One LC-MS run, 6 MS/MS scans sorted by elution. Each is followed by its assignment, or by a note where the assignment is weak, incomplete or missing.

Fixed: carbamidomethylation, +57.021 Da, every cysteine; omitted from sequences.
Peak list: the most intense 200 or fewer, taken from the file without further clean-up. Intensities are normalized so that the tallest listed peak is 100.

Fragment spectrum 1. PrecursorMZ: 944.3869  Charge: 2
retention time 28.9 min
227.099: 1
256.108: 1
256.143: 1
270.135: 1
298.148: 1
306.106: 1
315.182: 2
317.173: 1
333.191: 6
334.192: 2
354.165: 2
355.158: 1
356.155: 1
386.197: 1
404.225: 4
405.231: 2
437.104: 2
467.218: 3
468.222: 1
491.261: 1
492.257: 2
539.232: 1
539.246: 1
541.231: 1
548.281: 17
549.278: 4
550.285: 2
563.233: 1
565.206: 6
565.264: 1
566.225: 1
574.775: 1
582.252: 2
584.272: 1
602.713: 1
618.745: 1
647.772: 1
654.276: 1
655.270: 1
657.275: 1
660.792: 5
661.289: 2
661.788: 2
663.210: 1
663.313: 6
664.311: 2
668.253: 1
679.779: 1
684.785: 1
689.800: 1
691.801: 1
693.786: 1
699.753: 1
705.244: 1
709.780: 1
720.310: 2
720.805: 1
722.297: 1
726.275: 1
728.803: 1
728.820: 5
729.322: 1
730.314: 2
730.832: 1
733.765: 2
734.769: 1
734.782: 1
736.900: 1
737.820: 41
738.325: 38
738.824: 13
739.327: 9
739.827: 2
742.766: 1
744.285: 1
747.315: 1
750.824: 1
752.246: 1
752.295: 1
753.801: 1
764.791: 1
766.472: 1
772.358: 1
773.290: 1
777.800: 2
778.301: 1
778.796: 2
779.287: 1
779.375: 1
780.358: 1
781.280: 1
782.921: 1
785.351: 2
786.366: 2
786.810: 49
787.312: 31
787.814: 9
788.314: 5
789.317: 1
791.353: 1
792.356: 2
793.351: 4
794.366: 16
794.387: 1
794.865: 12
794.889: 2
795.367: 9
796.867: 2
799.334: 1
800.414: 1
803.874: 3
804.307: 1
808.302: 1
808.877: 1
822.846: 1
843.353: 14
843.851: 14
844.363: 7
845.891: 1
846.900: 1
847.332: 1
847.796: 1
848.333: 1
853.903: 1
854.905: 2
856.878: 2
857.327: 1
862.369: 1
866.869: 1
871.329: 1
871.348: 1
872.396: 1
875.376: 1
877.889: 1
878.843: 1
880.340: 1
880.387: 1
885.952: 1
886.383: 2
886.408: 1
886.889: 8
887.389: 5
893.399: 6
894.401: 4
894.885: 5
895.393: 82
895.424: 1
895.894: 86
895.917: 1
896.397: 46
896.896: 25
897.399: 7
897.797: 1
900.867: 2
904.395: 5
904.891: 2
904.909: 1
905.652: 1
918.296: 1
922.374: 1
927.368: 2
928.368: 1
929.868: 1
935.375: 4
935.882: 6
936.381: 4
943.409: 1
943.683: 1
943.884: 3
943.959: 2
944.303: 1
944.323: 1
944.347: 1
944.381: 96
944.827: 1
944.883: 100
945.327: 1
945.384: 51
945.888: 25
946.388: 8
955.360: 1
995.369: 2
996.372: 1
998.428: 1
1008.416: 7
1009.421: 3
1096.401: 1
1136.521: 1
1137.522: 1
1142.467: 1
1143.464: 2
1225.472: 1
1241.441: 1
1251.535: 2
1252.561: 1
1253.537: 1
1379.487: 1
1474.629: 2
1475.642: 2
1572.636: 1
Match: SDLPGS[+79.9663]DKDTEDGSAWK 99%
Monoisotopic mass: 1886.7571 Da; Protein match: Na(+)/H(+) exchange regulatory cofactor NHE-RF2 (NHERF2, Q15599); Organism: Homo sapiens
Identified fragments:
precursor 2+ isotope	944.883
precursor 2+	944.381
precursor-H3PO4 2+ isotope	895.894
precursor-H3PO4 2+	895.393
precursor 2+ 2nd isotope	945.384
y14 2+	786.810
precursor-H3PO4 2+ 2nd isotope	896.397
y14-H3PO4 2+	737.820
y14-H3PO4 2+ isotope	738.325
y14 2+ isotope	787.312
precursor-H3PO4 2+ 3rd isotope	896.896
precursor 2+ 3rd isotope	945.888
y5	548.281
y15-H3PO4 2+	794.366
y15 2+	843.353
y15 2+ isotope	843.851
y14-H3PO4 2+ 2nd isotope	738.824
y15-H3PO4 2+ isotope	794.865
y14 2+ 2nd isotope	787.814
y14-H3PO4 2+ 3rd isotope	739.327
y15-H3PO4 2+ 2nd isotope	795.367
y9	1008.416
y6	663.313
y2	333.191
precursor-NH3 2+	935.882
y8	893.399
y14 2+ 3rd isotope	788.314
y12-H3PO4 2+	660.792
precursor-H2O 2+	935.375
y8 isotope	894.401
y3	404.225
precursor-NH3 2+ isotope	936.381
y9 isotope	1009.421
y12-H3PO4 2+ isotope	661.289
y6 isotope	664.311
b9	995.369
y7	792.356
y14-H3PO4 isotope	1475.642
y12-H3PO4 2+ 2nd isotope	661.788
PGS[+79.9663]D internal	437.104
y16 2+	900.867
y2-H2O	315.182
y14-H3PO4	1474.629
y11	1251.535
y3 isotope	405.231
b14-H2O 2+	733.765
y14-H2O 2+	777.800
y14-H2O 2+ 2nd isotope	778.796
y2 isotope	334.192
y10 isotope	1137.522
b16 2+	871.329
y10	1136.521
b8	880.340
b10	1096.401
y14	1572.636
y4	491.261
b7	752.246
b6-H3PO4	539.246
y8-H2O	875.376
b7-H3PO4	654.276
b14 2+	742.766
b11	1225.472
y12 2+	709.780
b10-H3PO4	998.428
y14-H2O 2+ isotope	778.301
b13-H2O	1379.487
b9 isotope	996.372
b14-H3PO4 2+	693.786

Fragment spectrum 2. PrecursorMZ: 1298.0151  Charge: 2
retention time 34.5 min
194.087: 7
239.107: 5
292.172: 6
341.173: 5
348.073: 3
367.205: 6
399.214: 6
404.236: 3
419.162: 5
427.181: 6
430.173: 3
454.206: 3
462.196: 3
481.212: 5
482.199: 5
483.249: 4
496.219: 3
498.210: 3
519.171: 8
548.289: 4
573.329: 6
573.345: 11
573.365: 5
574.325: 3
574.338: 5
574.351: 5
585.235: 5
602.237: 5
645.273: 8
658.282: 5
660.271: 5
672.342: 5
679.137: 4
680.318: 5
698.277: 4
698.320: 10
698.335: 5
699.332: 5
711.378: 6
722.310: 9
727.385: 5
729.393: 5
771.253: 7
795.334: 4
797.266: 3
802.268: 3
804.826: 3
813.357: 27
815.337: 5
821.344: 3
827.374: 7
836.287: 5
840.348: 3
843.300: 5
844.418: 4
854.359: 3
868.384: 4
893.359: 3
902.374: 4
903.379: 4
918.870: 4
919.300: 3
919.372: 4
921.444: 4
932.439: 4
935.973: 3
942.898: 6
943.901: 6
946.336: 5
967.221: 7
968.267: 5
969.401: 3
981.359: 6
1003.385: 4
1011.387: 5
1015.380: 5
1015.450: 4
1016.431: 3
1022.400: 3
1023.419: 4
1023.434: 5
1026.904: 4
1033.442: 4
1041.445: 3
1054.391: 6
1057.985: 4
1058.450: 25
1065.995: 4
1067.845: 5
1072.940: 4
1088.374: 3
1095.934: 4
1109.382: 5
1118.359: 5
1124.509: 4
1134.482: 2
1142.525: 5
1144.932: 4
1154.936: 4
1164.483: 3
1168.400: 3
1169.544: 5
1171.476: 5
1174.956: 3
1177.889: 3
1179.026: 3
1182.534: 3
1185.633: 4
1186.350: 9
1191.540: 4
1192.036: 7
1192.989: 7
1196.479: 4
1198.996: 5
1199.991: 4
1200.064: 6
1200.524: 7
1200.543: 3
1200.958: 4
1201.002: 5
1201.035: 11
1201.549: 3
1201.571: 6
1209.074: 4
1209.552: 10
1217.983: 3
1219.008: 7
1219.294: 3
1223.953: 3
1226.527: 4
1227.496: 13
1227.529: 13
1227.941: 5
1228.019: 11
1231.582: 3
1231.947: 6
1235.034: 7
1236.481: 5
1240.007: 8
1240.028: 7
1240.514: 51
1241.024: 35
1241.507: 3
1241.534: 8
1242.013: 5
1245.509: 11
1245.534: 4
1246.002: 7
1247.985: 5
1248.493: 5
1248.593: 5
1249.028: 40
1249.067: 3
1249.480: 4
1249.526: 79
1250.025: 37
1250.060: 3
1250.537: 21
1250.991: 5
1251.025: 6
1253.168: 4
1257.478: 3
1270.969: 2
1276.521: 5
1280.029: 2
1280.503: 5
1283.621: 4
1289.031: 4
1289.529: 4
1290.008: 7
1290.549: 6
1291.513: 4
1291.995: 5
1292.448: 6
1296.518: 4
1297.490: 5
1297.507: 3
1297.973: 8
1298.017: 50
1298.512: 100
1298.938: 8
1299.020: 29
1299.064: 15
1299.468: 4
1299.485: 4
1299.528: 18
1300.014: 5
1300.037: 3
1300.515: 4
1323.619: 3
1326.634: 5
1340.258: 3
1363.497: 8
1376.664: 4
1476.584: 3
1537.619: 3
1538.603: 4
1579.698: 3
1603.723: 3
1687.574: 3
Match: HTGMASIDSSAPETTS[+79.9663]DSS[+79.9663]PTLSR 35%; alternatively HTGMASIDSSAPETTS[+79.9663]DS[+79.9663]SPTLSR 20%; alternatively HTGMASIDSSAPETT[+79.9663]SDSS[+79.9663]PTLSR 5%; alternatively HTGMASIDSSAPET[+79.9663]TSDSS[+79.9663]PTLSR 5%
The fragments leave the site open.
Identified fragments, assuming the first:
precursor 2+ isotope	1298.512
precursor-H3PO4 2+ isotope	1249.526
precursor 2+	1298.017
precursor-H3PO4 2+	1249.028
precursor-H3PO4 2+ 2nd isotope	1250.025
precursor 2+ 2nd isotope	1299.020
b8	813.357
b11	1058.450
precursor-H3PO4 2+ 3rd isotope	1250.537
y6-H2O	722.310
y7	827.374
y5	573.329
b4	427.181
b6	585.235
y7-H3PO4	729.393
b20-H3PO4 2+	1011.387
y9	1109.382
b7	698.335
b7-H2O	680.318
precursor-H2O 2+ isotope	1289.529
precursor-H2O 2+	1289.031
b8-H2O	795.334
y8-H3PO4	844.418
y14 2+	804.826
b5	498.210
b10-H2O	969.401

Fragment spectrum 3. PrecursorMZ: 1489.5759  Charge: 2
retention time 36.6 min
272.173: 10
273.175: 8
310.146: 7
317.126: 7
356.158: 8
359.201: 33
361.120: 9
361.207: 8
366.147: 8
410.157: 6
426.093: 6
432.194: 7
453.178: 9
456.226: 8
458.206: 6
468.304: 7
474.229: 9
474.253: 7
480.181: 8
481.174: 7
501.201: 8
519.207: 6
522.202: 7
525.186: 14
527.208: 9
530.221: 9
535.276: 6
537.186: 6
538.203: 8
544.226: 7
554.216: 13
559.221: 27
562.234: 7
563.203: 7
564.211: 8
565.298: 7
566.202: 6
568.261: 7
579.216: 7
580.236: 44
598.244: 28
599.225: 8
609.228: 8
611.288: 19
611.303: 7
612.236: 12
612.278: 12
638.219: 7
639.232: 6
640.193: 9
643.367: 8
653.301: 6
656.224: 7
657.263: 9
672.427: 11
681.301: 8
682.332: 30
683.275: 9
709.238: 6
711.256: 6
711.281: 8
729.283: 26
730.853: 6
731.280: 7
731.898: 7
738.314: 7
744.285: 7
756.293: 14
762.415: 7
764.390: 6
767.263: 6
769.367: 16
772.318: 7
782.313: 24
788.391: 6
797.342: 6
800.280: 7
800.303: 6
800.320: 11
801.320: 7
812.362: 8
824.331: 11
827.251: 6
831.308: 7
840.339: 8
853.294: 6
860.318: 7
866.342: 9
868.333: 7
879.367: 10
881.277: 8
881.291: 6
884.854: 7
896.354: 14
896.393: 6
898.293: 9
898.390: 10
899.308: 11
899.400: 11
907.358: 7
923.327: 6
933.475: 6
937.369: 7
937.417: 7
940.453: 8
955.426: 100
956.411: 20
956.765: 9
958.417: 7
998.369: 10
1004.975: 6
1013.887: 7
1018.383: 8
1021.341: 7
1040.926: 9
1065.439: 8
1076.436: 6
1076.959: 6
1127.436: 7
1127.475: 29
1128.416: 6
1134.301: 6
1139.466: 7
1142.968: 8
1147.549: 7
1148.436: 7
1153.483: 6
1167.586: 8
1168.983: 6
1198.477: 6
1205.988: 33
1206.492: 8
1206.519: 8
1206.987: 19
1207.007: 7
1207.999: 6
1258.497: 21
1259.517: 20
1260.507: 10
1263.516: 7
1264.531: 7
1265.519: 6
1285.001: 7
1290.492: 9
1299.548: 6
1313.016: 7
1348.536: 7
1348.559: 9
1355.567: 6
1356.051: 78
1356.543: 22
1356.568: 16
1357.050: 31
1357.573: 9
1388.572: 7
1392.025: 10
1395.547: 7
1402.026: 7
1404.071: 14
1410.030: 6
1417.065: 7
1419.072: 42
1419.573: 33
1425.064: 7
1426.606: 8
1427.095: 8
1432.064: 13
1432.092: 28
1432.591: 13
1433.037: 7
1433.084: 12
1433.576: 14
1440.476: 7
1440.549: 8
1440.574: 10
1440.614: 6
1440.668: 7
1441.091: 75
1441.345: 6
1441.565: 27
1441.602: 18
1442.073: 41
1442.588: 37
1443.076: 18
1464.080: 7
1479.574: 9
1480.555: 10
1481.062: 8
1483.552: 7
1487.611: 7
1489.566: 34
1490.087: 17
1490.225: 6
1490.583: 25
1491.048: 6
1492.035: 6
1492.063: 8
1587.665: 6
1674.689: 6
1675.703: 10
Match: TS[+79.9663]PSDGAMANYESTEVMGDGESAHDSPR 55%; alternatively T[+79.9663]SPSDGAMANYESTEVMGDGESAHDSPR 25%; alternatively TSPS[+79.9663]DGAMANYESTEVMGDGESAHDSPR 20%
The fragments leave the site open.
Identified fragments, assuming the first:
y9	955.426
precursor 2+	1489.566
y23 2+	1205.988
y3	359.201
y6	682.332
y11	1127.475
b7-H3PO4	598.244
b8-H3PO4	729.283
y12	1258.497
y5	611.288
y23 2+ 2nd isotope	1206.987
y7	769.367
b9-H3PO4	800.320
y8 isotope	899.400
precursor-H3PO4 2+	1440.574
precursor-H2O 2+	1480.555
y2	272.173
y8	898.390
y16 isotope	1675.703
b6-H3PO4	527.208
y4	474.229
y19 2+	1040.926
b9	898.293
y23 2+ isotope	1206.492
y4-H2O	456.226
precursor-H2O 2+ isotope	1481.062
y24 2+	1263.516
MAN internal	317.126
b9-H3PO4 isotope	801.320
y9-H2O	937.417
y20 2+	1076.436
y15	1587.665
y26 2+	1355.567
y22-NH3 2+	1168.983
b8	827.251
y16	1674.689

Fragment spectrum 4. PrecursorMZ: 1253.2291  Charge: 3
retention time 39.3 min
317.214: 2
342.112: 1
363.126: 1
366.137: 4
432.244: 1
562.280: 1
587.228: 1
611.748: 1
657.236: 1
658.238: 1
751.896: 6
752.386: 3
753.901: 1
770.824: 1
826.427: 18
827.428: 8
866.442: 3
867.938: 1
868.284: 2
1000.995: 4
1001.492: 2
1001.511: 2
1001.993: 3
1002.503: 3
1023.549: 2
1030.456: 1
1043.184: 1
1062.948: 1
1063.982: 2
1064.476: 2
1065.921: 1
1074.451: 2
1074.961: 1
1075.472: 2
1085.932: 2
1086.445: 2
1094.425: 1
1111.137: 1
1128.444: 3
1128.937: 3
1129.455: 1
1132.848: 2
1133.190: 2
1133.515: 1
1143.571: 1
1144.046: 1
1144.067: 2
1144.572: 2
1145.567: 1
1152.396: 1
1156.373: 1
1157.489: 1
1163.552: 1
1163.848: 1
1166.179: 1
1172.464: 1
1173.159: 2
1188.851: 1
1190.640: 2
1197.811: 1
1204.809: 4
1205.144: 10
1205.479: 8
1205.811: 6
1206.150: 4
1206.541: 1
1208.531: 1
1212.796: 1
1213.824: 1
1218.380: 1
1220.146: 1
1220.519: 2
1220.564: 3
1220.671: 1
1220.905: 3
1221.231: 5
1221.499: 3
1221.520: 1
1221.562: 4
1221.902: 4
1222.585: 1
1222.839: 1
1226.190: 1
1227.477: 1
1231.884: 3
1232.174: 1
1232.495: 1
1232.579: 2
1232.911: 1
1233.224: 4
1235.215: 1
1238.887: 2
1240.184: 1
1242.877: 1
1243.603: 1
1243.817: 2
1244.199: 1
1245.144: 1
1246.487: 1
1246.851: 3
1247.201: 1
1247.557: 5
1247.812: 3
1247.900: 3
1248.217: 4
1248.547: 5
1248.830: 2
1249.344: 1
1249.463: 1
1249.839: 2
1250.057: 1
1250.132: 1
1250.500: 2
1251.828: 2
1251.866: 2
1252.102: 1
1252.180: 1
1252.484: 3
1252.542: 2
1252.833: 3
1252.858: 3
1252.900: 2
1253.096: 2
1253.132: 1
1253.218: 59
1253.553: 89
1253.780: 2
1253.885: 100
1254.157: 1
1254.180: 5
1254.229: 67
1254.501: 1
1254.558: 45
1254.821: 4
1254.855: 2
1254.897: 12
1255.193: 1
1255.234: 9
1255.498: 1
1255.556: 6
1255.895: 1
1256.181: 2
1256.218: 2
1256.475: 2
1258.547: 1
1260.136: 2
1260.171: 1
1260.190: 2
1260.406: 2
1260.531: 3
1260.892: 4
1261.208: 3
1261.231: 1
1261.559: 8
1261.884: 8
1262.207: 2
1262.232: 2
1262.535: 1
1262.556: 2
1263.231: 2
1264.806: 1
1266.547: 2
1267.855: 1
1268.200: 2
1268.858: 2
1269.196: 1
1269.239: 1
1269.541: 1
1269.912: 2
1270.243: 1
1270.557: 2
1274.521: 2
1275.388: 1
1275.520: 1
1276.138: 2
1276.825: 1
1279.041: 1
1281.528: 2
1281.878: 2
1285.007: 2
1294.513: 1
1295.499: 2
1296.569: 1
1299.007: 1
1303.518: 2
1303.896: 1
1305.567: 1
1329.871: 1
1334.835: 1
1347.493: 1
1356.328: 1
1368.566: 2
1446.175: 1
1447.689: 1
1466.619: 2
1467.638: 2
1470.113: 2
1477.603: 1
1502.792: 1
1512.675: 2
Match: M[+15.9949]SQPGS[+79.9663]PSPKT[+79.9663]PTPSTPGDTQPNTPAPVPPAEDGIK 10%; alternatively M[+15.9949]SQPGS[+79.9663]PSPKTPT[+79.9663]PSTPGDTQPNTPAPVPPAEDGIK 5%; alternatively M[+15.9949]SQPGSPS[+79.9663]PKT[+79.9663]PTPSTPGDTQPNTPAPVPPAEDGIK 5%; alternatively M[+15.9949]SQPGSPS[+79.9663]PKTPT[+79.9663]PSTPGDTQPNTPAPVPPAEDGIK 5%
The fragments leave the site open.
Identified fragments, assuming the first:
precursor 3+ 2nd isotope	1253.885
precursor 3+ isotope	1253.553
precursor 3+ 3rd isotope	1254.229
precursor 3+	1253.218
y8	826.427
y8 isotope	827.428
y15 2+	751.896
precursor-NH3 3+	1247.557
precursor-H3PO4 3+ 2nd isotope	1221.231
precursor-H3PO4 3+ 3rd isotope	1221.562
y20 2+	1000.995
y20 2+ 2nd isotope	1001.993
precursor-H3PO4 3+	1220.564
precursor-H3PO4 3+ isotope	1220.905
b21 2+ isotope	1128.937
b21 2+	1128.444
precursor-NH3 3+ isotope	1247.900
precursor-CH4SO 3+	1231.884
y17 2+	866.442
y20 2+ isotope	1001.492
b28 2+	1466.619
y23 2+ isotope	1144.067
b8	868.284
y12	1190.640
b26 2+	1368.566
y3	317.214
y23 2+ 2nd isotope	1144.572
y15	1502.792
precursor-H2O 3+	1247.201
y23 2+	1143.571
b3	363.126
y4	432.244

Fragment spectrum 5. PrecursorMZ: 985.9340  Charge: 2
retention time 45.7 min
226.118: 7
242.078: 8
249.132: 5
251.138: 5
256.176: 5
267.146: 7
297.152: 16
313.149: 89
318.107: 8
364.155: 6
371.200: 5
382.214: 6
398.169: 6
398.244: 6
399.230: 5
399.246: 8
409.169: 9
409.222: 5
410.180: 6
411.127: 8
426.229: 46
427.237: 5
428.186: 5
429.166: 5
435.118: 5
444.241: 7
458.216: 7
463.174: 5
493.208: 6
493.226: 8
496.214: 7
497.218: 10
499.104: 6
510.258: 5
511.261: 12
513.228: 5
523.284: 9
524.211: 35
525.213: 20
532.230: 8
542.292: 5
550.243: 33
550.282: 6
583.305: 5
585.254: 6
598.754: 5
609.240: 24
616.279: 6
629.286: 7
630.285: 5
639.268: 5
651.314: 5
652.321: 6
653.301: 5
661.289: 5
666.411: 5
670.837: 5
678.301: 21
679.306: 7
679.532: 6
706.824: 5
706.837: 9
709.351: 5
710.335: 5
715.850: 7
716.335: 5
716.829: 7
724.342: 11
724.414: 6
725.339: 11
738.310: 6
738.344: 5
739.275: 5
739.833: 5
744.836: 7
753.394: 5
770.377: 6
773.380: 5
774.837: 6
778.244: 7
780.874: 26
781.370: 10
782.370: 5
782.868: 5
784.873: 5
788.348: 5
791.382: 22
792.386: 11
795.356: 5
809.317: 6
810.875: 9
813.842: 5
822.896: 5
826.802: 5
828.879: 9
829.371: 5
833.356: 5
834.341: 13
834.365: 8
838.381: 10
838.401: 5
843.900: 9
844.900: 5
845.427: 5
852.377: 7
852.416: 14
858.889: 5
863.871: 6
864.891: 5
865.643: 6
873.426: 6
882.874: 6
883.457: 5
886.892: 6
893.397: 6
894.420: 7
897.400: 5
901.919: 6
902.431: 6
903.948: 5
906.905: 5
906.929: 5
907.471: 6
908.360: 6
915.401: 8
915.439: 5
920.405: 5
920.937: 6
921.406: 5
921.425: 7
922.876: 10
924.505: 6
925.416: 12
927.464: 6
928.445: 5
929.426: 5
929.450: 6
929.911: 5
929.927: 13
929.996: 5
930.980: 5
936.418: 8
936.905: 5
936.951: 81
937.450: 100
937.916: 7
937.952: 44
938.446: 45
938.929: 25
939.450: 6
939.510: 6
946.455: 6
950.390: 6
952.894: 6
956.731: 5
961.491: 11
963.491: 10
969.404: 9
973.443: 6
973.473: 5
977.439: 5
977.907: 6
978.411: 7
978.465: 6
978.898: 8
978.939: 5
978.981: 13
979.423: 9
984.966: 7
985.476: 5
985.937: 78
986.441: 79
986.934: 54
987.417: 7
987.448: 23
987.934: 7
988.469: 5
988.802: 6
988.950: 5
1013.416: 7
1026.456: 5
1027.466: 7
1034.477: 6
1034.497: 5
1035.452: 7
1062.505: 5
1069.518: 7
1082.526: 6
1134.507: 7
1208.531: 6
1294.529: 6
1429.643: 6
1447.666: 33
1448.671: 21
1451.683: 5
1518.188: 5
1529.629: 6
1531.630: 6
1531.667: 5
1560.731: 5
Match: S[+79.9663]DKLPEEMGLLQGSSGDK 99%
Monoisotopic mass: 1969.8704 Da; Protein match: Cell surface glycoprotein MUC18 (MCAM, P43121); Organism: Homo sapiens
Identified fragments:
precursor-H3PO4 2+ isotope	937.450
b3-H3PO4	313.149
precursor-H3PO4 2+	936.951
precursor 2+ isotope	986.441
precursor 2+	985.937
precursor 2+ 2nd isotope	986.934
b4-H3PO4	426.229
precursor-H3PO4 2+ 3rd isotope	938.446
precursor-H3PO4 2+ 2nd isotope	937.952
b4	524.211
y6	550.243
y14	1447.666
y15 2+	780.874
y8	791.382
y7	678.301
y14 isotope	1448.671
b4 isotope	525.213
y14 2+	724.342
y8 isotope	792.386
y10	961.491
y15 2+ isotope	781.370
b5-H3PO4	523.284
b3	411.127
y5	493.226
y6-H2O	532.230
a4	496.214
y7 isotope	679.306
b6-H3PO4	652.321
y14-H2O	1429.643
b10-H3PO4	1082.526
b14-NH3 2+	774.837
y8-H2O	773.380
b4-H3PO4 isotope	427.237
b13 2+	739.833
y15	1560.731
precursor-NH3 2+	977.439

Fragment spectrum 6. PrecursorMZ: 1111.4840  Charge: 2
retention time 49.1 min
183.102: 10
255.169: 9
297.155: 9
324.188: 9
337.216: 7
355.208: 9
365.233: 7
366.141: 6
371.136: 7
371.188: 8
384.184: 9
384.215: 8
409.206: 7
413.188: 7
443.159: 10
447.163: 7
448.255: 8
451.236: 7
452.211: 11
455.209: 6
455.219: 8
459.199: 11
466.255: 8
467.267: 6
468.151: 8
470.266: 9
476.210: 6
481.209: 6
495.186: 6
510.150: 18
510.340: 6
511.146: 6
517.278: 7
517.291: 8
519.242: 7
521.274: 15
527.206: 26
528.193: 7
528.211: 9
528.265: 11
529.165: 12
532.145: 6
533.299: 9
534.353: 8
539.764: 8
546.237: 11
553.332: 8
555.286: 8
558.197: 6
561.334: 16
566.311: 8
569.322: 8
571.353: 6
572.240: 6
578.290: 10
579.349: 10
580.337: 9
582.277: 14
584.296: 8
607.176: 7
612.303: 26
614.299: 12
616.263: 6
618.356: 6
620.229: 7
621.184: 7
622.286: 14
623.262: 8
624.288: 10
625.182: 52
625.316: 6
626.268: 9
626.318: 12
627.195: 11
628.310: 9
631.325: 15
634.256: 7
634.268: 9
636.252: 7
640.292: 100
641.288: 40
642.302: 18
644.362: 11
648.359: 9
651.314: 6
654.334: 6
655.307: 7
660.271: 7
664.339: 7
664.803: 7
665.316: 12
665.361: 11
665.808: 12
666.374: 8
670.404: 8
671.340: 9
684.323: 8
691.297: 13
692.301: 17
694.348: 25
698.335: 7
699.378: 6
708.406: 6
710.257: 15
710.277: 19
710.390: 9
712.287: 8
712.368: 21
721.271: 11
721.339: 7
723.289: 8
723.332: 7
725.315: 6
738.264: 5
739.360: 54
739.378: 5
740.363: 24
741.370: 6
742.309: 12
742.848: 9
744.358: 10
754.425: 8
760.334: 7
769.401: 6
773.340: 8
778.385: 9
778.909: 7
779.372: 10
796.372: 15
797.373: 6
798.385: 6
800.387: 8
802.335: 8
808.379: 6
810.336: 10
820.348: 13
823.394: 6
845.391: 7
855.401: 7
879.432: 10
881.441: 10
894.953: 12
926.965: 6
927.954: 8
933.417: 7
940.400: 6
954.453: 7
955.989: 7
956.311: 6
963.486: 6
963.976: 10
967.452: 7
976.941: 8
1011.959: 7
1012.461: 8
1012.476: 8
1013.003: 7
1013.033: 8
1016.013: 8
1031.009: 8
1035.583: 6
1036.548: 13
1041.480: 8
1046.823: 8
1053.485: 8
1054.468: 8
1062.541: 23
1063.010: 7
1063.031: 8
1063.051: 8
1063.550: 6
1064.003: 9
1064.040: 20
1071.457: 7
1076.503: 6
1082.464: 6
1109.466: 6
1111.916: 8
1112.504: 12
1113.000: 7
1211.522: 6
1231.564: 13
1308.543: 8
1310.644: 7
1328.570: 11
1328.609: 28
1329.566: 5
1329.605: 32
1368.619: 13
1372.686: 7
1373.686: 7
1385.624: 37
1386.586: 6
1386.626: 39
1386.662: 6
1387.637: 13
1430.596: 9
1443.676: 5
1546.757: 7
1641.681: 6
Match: NS[+79.9663]LDDLVGPPSNLEGQSDER 99%
Monoisotopic mass: 2220.9536 Da; Protein match: Nuclear receptor coactivator 3 (NCOA3, Q9Y6Q9); Organism: Homo sapiens
Identified fragments:
b6-H3PO4	640.292
b7-H3PO4	739.360
b5	625.182
y13 isotope	1386.626
y13	1385.624
y12 isotope	1329.605
y12	1328.609
b5-H3PO4	527.206
b7-H3PO4 isotope	740.363
a6	710.277
b4	510.150
b8-H3PO4	796.372
y6	691.297
y7	820.348
y11	1231.564
y13-NH3	1368.619
y13 2nd isotope	1387.637
y5	634.268
y14 2+	742.848
b3-H3PO4	297.155
b5-H3PO4 isotope	528.211
y13-H2O 2+	684.323
y19 2+	1054.468
y7-H2O	802.335
y12 2+	664.803
b5-H2O	607.176
y8	933.417
b7-H3PO4 2nd isotope	741.370
y5-H2O	616.263
b8-H3PO4 isotope	797.373
b6	738.264

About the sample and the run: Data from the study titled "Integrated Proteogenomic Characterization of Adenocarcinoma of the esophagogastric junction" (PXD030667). Biological source: Homo sapiens. Tissue ground in liquid nitrogen, Triton X-100 lysis, TCA precipitation, trypsin digestion; IMAC phosphopeptide enrichment for phosphoproteome; nanoElute nanoLC on 25 cm C18 column, timsTOF Pro in PASEF mode. Enzyme used for proteolysis: trypsin.